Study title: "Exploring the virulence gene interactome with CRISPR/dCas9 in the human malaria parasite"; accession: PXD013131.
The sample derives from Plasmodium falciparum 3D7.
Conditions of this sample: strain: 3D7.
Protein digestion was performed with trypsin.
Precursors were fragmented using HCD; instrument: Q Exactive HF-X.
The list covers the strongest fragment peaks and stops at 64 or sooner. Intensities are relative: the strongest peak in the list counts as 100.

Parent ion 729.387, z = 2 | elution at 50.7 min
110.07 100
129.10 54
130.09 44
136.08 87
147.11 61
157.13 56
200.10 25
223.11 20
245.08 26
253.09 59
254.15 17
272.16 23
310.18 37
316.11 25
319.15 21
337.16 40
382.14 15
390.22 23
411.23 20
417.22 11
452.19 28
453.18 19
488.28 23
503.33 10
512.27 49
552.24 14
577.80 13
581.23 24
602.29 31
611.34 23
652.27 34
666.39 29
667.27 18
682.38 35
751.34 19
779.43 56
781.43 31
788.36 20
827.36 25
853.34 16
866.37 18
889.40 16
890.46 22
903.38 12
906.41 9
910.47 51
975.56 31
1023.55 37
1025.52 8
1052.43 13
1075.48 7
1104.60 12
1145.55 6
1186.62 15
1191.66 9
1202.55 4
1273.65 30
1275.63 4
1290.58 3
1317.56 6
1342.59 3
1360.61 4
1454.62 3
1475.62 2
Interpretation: ALSYLEDYSLRK (secure, 99%)
Modified residues: none | Intensity explained: 38% | Bond coverage: 8 of 11 | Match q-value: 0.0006 | Source protein: Merozoite surface protein 1 (MSP1, Q8I0U8) | Species: Plasmodium falciparum | Measured neutral mass: 1456.759 Da | Residues whose order the peaks leave open: A1-L2, S9-R11
Ion assignments:
ion	m/z
y1-H2O+	129.10
y1-NH3+	130.09
imm. Y	136.08
y1+	147.11
a2+	157.13
b3-H2O+	254.15
b3+	272.16
b4-H2O+	417.22
y4+	503.33
y8++	512.27
y5+	666.39
y6+	781.43
y7+	910.47
y8+	1023.55
y9+	1186.62
y10+	1273.65